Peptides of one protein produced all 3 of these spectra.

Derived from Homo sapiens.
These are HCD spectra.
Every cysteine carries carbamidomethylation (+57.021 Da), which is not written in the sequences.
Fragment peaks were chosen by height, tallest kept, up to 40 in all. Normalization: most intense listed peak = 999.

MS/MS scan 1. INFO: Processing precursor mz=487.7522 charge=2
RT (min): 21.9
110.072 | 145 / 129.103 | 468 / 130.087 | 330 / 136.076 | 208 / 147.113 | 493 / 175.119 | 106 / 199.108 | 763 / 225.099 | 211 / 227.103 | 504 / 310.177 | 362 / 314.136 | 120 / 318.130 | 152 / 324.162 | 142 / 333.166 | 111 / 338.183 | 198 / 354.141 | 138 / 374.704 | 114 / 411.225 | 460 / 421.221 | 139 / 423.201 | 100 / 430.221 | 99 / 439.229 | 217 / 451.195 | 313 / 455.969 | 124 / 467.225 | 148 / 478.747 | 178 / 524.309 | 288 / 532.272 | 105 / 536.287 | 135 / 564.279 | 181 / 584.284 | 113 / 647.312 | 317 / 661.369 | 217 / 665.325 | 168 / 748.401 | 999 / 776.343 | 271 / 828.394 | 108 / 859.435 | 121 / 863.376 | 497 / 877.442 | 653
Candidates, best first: {"PESHITYK": 0.99}
What each peak is:
110.072 | 145 "Imm-H" / 129.103 | 468 "y1-H2O" / 130.087 | 330 "y1-NH3" / 136.076 | 208 "Imm-Y" / 147.113 | 493 "y1" / 175.119 | 106 "n/a" / 199.108 | 763 "a2" / 225.099 | 211 "int. SH" / 227.103 | 504 "b2" / 310.177 | 362 "y2" / 314.136 | 120 "b3" / 318.130 | 152 "n/a" / 324.162 | 142 "b6-H2O²⁺" / 333.166 | 111 "b6²⁺" / 338.183 | 198 "int. SHI" / 354.141 | 138 "int. ESH" / 374.704 | 114 "y6²⁺" / 411.225 | 460 "y3" / 421.221 | 139 "n/a" / 423.201 | 100 "a4" / 430.221 | 99 "y7-H2O²⁺" / 439.229 | 217 "y7²⁺" / 451.195 | 313 "b4" / 455.969 | 124 "n/a" / 467.225 | 148 "int. ESHI" / 478.747 | 178 "precursor-H2O²⁺" / 524.309 | 288 "y4" / 532.272 | 105 "n/a" / 536.287 | 135 "a5" / 564.279 | 181 "b5" / 584.284 | 113 "n/a" / 647.312 | 317 "b6-H2O" / 661.369 | 217 "y5" / 665.325 | 168 "b6" / 748.401 | 999 "y6" / 776.343 | 271 "n/a" / 828.394 | 108 "b7" / 859.435 | 121 "y7-H2O" / 863.376 | 497 "n/a" / 877.442 | 653 "y7"

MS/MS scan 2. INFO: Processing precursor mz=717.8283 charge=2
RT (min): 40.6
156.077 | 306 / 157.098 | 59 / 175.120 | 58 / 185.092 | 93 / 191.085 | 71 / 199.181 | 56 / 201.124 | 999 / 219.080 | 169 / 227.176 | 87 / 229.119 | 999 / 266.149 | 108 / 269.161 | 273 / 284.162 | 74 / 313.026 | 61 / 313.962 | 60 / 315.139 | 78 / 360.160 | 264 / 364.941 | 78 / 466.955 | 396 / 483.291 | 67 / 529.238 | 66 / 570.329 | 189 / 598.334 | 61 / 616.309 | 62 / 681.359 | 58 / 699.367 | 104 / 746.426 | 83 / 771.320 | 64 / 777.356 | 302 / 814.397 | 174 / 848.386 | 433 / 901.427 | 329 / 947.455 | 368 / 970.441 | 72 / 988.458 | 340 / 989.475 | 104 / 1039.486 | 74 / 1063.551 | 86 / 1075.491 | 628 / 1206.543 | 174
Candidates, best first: {"DLMSSSDESTILH": 0.99}
What each peak is:
156.077 | 306 "y1" / 157.098 | 59 "n/a" / 175.120 | 58 "n/a" / 185.092 | 93 "n/a" / 191.085 | 71 "int. MS-CO" / 199.181 | 56 "int. IL-CO" / 201.124 | 999 "a2" / 219.080 | 169 "int. MS" / 227.176 | 87 "int. IL" / 229.119 | 999 "b2" / 266.149 | 108 "n/a" / 269.161 | 273 "y2" / 284.162 | 74 "n/a" / 313.026 | 61 "n/a" / 313.962 | 60 "n/a" / 315.139 | 78 "n/a" / 360.160 | 264 "b3" / 364.941 | 78 "n/a" / 466.955 | 396 "n/a" / 483.291 | 67 "y4" / 529.238 | 66 "y10-H2O²⁺" / 570.329 | 189 "y5" / 598.334 | 61 "n/a" / 616.309 | 62 "n/a" / 681.359 | 58 "y6-H2O" / 699.367 | 104 "y6" / 746.426 | 83 "n/a" / 771.320 | 64 "n/a" / 777.356 | 302 "n/a" / 814.397 | 174 "y7" / 848.386 | 433 "n/a" / 901.427 | 329 "y8" / 947.455 | 368 "n/a" / 970.441 | 72 "y9-H2O" / 988.458 | 340 "y9" / 989.475 | 104 "n/a" / 1039.486 | 74 "n/a" / 1063.551 | 86 "n/a" / 1075.491 | 628 "y10" / 1206.543 | 174 "y11"

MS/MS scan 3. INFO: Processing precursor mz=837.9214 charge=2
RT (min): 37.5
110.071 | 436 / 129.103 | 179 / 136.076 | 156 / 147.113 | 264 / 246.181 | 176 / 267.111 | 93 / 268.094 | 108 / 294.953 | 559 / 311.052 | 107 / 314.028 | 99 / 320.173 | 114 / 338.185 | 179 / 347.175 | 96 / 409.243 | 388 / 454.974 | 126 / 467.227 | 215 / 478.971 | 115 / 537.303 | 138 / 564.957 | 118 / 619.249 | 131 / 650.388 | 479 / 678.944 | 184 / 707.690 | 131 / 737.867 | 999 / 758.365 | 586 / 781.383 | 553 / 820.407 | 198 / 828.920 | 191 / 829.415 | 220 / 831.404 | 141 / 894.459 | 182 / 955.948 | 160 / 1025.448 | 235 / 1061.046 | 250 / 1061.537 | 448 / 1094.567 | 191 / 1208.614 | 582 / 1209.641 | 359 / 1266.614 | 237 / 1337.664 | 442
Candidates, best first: {"LSHENSIEDLQYVK": 0.99}
What each peak is:
110.071 | 436 "Imm-H" / 129.103 | 179 "y1-H2O" / 136.076 | 156 "Imm-Y" / 147.113 | 264 "y1" / 246.181 | 176 "y2" / 267.111 | 93 "int. HE" / 268.094 | 108 "n/a" / 294.953 | 559 "n/a" / 311.052 | 107 "n/a" / 314.028 | 99 "n/a" / 320.173 | 114 "b3-H2O" / 338.185 | 179 "b3" / 347.175 | 96 "n/a" / 409.243 | 388 "y3" / 454.974 | 126 "n/a" / 467.227 | 215 "b4" / 478.971 | 115 "n/a" / 537.303 | 138 "y4" / 564.957 | 118 "n/a" / 619.249 | 131 "n/a" / 650.388 | 479 "y5" / 678.944 | 184 "n/a" / 707.690 | 131 "n/a" / 737.867 | 999 "y12²⁺" / 758.365 | 586 "n/a" / 781.383 | 553 "b7" / 820.407 | 198 "n/a" / 828.920 | 191 "precursor-H2O²⁺" / 829.415 | 220 "precursor-NH3²⁺" / 831.404 | 141 "n/a" / 894.459 | 182 "y7" / 955.948 | 160 "n/a" / 1025.448 | 235 "b9" / 1061.046 | 250 "n/a" / 1061.537 | 448 "n/a" / 1094.567 | 191 "y9" / 1208.614 | 582 "y10" / 1209.641 | 359 "n/a" / 1266.614 | 237 "b11" / 1337.664 | 442 "y11"

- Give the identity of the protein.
  Coiled-coil domain-containing protein 83 (CCDC83, Q8IWF9).

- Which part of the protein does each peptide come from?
  DLMSSSDESTILH (306-318), LSHENSIEDLQYVK (319-332), PESHITYK (400-407).

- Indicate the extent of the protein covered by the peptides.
  35 of 413 residues, which is 8%.